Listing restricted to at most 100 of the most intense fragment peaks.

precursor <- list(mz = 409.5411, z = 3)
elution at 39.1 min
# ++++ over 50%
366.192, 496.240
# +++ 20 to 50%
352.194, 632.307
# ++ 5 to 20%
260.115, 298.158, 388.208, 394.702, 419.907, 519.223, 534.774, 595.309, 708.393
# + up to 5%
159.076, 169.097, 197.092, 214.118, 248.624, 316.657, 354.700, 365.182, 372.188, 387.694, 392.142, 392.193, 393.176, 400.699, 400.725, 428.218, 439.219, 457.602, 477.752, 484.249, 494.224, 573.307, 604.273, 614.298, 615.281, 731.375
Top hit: SANVM(+15.99)LVGYEK
Assignment confidence: very strong
Not ruled out: n/a
Formula: C53H87N13O18S
Monoisotopic mass: 1225.6013 Da
Backbone bonds with an ion: 7 of 10
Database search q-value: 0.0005
Residues the ladder does not order: S1-A2, Y9-K11
Interpreted peaks:
439.22,y3
496.24,y4
248.62,y4^2
595.31,y5
298.16,y5^2
708.39,y6
354.70,y6^2
428.22,y7^2
477.75,y8^2
534.77,y9^2
159.08,b2
372.19,b4
519.22,b5
632.31,b6
731.38,b7
614.30,b6-H2O
615.28,b6-NH3
388.21,precursor-CH4SO^3
214.12,int NV

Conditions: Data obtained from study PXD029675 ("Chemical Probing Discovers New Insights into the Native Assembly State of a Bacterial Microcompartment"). The specimen is from Salmonella enterica subsp. enterica serovar Typhimurium str. LT2. Conditions of this sample: strain: LT2; treatment: DSSO cross-linker. Protease: trypsin. These are CID spectra acquired on Orbitrap Fusion Lumos.